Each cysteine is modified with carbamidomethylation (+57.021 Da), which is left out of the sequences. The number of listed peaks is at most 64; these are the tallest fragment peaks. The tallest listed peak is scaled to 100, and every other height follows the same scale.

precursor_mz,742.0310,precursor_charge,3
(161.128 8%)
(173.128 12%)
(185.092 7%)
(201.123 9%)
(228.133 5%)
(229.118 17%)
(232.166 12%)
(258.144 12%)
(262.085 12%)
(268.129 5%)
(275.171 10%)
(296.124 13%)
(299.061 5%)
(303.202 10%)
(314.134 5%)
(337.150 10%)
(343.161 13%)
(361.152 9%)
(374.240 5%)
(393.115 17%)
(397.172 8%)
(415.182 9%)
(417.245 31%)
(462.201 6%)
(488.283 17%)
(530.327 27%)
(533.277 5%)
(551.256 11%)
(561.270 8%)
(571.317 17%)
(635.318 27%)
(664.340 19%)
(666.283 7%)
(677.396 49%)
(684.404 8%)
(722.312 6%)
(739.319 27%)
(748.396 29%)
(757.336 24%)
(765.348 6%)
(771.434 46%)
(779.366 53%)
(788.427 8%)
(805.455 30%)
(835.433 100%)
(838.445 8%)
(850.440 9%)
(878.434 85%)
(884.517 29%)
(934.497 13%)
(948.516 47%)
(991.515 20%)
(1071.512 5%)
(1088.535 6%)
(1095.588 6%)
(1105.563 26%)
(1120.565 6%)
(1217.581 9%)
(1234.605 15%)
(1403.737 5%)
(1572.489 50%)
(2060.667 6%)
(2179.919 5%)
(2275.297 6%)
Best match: IDNPDTTPSTSFLSIM(ox)NVQK
Reliability: 0.99
Alternatives: none found
Modifications: oxidation on M16; Theoretical neutral mass: 2223.0729 Da; Precursor mass error: -0.8 ppm; Explained intensity: 43%; Bond coverage: 11 of 19; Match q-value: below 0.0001; Neutral mass: 2223.071 Da; Residues whose order the peaks leave open: I1-D2, P4-T7, P8-S11, Q19-K20
Fragment annotation: 201.123 a2, 229.118 b2, 258.144 y2-NH3, 275.171 y2, 296.124 internal PDT-H2O, 314.134 internal PDT, 343.161 b3, 361.152 internal M(ox)NV, 374.240 y3, 415.182 internal PDTT, 462.201 internal SIM(ox)N, 488.283 y4, 571.317 y5-CH4SO, 635.318 y5, 684.404 y6-CH4SO, 739.319 b7-H2O, 748.396 y6, 757.336 b7, 771.434 y7-CH4SO, 835.433 y7, 884.517 y8-CH4SO, 948.516 y8, 1095.588 y9

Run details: Sampled organism(s): Schistosoma mansoni. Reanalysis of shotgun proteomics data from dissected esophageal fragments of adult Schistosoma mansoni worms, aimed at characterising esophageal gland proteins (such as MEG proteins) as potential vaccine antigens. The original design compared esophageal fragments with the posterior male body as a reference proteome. Recorded for this sample: material: esophageal fragment of adult worm; time: adult, 45 days after mouse infection. The enzyme used for digestion was trypsin. Run on Q Exactive HF.